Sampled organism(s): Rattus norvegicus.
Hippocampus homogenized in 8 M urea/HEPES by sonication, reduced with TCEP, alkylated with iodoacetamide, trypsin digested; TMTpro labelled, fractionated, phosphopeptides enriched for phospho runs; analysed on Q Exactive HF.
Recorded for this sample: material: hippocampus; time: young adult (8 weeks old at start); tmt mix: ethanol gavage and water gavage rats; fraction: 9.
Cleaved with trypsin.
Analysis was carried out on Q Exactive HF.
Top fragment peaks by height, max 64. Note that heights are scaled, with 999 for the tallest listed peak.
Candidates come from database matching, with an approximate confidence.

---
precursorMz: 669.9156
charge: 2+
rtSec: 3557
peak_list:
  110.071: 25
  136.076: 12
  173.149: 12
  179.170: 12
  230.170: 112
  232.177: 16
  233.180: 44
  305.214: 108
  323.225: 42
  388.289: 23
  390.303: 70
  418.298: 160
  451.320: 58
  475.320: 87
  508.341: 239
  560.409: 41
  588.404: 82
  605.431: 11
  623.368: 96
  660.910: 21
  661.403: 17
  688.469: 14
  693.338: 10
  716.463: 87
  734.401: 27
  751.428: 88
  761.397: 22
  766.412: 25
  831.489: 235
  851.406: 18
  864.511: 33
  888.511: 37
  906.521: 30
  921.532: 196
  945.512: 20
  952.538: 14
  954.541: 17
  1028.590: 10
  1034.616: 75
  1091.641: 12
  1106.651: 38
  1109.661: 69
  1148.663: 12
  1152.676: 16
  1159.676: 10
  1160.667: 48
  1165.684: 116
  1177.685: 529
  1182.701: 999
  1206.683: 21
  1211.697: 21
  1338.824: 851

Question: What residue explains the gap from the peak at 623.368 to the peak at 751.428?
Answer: Observed 128.060, residue mass 128.059, matched to glutamine (Q).

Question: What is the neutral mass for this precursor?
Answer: Multiplying (m/z − 1.00728) by 2 gives a neutral mass of 1337.817 Da.

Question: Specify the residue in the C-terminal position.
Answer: K, lysine.

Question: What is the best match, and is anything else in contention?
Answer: (+304.21)-LGLQDGK(+304.21)
How sure: 99%
Alternatives: none close

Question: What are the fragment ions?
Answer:
451.320 → y1
508.341 → y2
623.368 → y3
751.428 → y4
864.511 → y5
921.532 → y6
418.298 → b1
475.320 → b2
588.404 → b3
716.463 → b4
831.489 → b5
888.511 → b6
734.401 → y4-17
390.303 → a1
560.409 → a3
688.469 → a4
660.910 → p-18^2+
661.403 → p-17^2+
1338.824 → p
305.214 → intact tag

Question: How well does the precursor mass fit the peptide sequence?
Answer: Using the theoretical m/z of 669.9155, one obtains an error of +0.2 ppm.

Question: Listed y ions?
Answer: y1, y2, y3, y4, y5 and y6.

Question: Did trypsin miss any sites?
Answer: Zero.

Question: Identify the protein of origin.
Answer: Spectrin beta chain, non-erythrocytic 2 (Sptbn2, Q9QWN8), residues 2298 to 2304.